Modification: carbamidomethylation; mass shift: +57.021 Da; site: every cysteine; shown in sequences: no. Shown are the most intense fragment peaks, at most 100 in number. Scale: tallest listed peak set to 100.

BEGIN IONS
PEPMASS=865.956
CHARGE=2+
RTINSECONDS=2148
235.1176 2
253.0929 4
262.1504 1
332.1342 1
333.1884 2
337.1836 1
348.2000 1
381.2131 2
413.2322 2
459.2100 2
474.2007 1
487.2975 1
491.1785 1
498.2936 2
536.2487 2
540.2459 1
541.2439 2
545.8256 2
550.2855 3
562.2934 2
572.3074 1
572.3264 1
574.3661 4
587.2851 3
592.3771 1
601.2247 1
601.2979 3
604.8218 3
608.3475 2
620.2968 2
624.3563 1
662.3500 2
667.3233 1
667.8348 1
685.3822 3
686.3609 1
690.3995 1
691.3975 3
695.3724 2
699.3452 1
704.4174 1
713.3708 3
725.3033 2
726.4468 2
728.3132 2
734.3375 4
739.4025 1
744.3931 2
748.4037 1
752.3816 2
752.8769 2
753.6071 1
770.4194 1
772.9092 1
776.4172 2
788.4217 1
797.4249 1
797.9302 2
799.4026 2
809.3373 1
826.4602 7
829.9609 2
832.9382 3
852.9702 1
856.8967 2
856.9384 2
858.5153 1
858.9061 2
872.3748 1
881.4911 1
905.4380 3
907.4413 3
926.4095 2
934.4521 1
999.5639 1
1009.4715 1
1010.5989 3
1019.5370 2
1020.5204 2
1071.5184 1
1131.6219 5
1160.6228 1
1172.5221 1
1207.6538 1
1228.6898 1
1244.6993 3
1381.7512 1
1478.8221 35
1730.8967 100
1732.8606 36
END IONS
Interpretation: HDPHLLIEGCLIASR
ID confidence: 0.99
Also possible: none
Calculated mass: 1729.8934 Da | Matched intensity: 55% | Source protein: NADH-quinone oxidoreductase subunit F (nuoF, A0A0H3C9B9) | Neutral mass: 1729.897 Da
Annotated peaks: 262.1504 [y2 +SR], 333.1884 [y3 +A], 776.4172 [y7], 905.4380 [y8 +E], 1131.6219 [y10 +LI], 1244.6993 [y11 +L], 1381.7512 [y12 +H], 691.3975 [y12^2+], 1478.8221 [y13 +P], 797.4249 [y14^2+ +D], 253.0929 [b2 +HD], 713.3708 [b6], 826.4602 [b7 +I], 788.4217 [y14-H2O^2+], 332.1342 [b3-H2O], 695.3724 [b6-H2O], 685.3822 [a6], 856.9384 [p-H2O^2+], 1730.8967 [p], 797.9302 [y14^2+ M+1]

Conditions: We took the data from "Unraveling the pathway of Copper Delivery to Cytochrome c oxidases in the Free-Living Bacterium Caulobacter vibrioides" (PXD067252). The biological source of the sample is Caulobacter vibrioides NA1000. Peptides were generated by digestion with trypsin. Data acquired on timsTOF Pro.